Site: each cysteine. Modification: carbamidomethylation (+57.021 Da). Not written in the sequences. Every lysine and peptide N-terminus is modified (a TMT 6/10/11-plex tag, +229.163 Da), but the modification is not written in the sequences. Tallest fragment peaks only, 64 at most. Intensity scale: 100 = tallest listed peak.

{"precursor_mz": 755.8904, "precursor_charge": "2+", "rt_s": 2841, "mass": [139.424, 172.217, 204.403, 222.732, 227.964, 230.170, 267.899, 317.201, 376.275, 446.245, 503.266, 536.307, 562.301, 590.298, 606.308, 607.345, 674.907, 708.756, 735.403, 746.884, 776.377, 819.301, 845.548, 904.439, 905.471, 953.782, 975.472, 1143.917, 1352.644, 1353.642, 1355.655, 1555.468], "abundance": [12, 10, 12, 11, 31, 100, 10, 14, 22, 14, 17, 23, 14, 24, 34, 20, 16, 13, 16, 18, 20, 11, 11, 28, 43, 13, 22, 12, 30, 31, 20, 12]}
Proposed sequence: SEGSWQACK - confident
Elemental formula: C59[13C]8H105N15[15N]2O20S | Calculated monoisotopic mass: 1509.7652 Da | Precursor mass error: +0.7 ppm | Matched intensity: 51% | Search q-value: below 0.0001 | Taxon: Drosophila melanogaster | Precursor neutral mass: 1509.766 Da
Assignments:
whole tag: 230.170
b1: 317.201
y1: 376.275
b2: 446.245
b3: 503.266
y2: 536.307
a4: 562.301
b4: 590.298
y3: 607.345
y4: 735.403
parent-H2O^2: 746.884
b5: 776.377
b6: 904.439
b7: 975.472

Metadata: The origin of the sample is Drosophila melanogaster. Sample conditions: material: embryos; time: 18-24 h after egg laying; extract: anti-HA immunoprecipitation; mixed conditions: BRWD3-HA IP and Oregon-R control IP, 3 replicates each. Digested with trypsin. Fragmentation was carried out by HCD, with Orbitrap Fusion as the instrument.